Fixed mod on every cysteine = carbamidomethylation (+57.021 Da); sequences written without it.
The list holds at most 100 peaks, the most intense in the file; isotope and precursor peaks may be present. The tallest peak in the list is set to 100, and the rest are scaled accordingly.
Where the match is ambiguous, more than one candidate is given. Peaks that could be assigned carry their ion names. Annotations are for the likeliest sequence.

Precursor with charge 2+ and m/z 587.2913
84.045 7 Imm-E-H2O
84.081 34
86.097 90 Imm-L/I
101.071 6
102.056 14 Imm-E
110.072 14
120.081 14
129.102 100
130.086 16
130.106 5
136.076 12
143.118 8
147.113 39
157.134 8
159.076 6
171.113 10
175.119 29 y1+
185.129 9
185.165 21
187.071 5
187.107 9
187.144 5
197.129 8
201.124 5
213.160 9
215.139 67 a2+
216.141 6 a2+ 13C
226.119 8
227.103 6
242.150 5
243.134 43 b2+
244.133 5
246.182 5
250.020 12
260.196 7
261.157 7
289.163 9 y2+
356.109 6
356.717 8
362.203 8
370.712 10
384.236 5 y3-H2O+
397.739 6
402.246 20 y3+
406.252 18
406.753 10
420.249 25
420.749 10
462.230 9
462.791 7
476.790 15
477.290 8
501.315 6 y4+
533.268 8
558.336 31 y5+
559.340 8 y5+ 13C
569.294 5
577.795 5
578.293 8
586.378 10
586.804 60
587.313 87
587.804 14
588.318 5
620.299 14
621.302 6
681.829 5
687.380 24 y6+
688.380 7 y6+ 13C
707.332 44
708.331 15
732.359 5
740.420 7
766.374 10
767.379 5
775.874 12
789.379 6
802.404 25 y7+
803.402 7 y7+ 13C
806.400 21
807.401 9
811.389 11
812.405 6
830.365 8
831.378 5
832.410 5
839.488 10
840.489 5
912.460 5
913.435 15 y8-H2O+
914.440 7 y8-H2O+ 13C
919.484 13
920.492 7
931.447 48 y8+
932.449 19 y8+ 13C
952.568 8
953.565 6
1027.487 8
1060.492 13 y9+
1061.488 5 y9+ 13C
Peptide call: LEEDEGVINR, high, 99%
Bond coverage: 9 of 9
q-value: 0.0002
Protein match: Dihydroorotate dehydrogenase (quinone), mitochondrial (Esi_0000_0145, D8LB11)
Location: 196-205
Protein's organism: Ectocarpus siliculosus
Measured neutral mass: 1172.568 Da
Residues the ladder does not order: none
Another precursor seems to contribute: KPRPNFVLVSSASAER (3+), giving y4+ = 462.23; y5+ = 533.27; y6+ = 620.30; y7+ = 707.33; b6+ = 740.42; y8+ = 806.40; b7+ = 839.49; y9+ = 919.48; b8+ = 952.57

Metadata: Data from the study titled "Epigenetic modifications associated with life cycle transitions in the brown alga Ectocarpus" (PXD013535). The biological source of the sample is Ectocarpus siliculosus. Experimental condition: strain: Ec32; material: histones from isolated nuclei; extract: acid-extracted histones, SDS-PAGE gel band, protease digest. The protein sample was treated with trypsin for digestion. Spectra were acquired by HCD fragmentation; the instrument was Q Exactive HF-X.